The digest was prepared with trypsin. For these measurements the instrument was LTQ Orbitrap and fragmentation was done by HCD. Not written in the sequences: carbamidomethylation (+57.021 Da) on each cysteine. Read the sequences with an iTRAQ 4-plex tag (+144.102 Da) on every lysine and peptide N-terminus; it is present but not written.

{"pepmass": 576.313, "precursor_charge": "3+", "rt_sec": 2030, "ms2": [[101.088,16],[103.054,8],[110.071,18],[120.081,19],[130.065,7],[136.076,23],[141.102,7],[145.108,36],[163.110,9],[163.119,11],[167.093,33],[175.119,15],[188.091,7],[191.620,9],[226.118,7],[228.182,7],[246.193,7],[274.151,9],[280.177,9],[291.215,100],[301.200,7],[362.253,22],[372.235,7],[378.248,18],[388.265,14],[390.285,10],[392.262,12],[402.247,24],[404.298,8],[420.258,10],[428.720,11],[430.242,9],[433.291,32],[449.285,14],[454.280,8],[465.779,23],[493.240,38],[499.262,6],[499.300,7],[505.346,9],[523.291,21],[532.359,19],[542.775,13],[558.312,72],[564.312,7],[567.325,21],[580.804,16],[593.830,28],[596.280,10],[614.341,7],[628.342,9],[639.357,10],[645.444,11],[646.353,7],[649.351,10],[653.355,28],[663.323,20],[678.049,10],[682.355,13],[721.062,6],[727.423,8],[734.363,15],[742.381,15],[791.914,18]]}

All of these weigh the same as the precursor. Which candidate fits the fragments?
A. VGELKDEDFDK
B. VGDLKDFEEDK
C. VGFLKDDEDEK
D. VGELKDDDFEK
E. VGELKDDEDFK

Option: D; peptide: VGELKDDDFEK.

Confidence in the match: 99%
Ions assigned:
mz,ion
291.215,y1
420.258,y2
567.325,y3
682.355,y4
649.351,y8(2+)
742.381,y10(2+)
301.200,b2
430.242,b3
465.779,b6(2+)
523.291,b7(2+)
580.804,b8(2+)
402.247,a3
120.081,immonium F
145.108,cleaved tag